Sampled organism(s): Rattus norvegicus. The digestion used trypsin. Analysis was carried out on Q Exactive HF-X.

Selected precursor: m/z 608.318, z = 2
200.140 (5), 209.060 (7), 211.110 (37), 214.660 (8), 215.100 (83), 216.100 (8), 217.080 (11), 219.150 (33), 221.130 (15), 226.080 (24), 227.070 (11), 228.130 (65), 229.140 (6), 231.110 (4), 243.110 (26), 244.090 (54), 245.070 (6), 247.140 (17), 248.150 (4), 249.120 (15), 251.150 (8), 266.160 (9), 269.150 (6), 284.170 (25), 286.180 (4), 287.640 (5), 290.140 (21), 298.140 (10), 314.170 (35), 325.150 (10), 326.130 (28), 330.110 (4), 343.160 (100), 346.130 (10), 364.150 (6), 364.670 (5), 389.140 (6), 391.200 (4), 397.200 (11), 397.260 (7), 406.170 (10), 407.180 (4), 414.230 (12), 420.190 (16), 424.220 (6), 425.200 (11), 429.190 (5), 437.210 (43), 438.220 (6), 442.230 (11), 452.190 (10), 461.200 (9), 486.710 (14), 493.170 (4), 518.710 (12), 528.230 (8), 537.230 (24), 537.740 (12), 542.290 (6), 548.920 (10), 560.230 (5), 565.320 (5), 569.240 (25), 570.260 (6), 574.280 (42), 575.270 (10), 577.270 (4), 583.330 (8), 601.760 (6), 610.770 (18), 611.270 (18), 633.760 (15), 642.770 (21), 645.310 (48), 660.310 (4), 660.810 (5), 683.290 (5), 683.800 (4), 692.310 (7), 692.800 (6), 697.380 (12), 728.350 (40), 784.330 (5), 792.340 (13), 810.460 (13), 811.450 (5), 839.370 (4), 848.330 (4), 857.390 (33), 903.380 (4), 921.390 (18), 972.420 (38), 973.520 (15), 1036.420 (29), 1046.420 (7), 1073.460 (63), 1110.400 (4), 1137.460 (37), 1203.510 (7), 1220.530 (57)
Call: NQYLNWLHK [90%]
Modifications: none
Protein: Arylacetamide deacetylase (Aadac, Q9QZH8)
Residues: 388-396
Species: Rattus norvegicus
Peptide ends: one end was not made by the enzyme
Residues whose order the peaks leave open: N1-Q2, H8-K9
Ion assignments: 226.080 is b2-NH3 | 243.110 is b2 | 266.160 is y2-H2O | 284.170 is y2 | 389.140 is b3-NH3 | 397.260 is y3 | 406.170 is b3 | 565.320 is y4-H2O | 583.330 is y4 | 697.380 is y5 | 810.460 is y6 | 973.520 is y7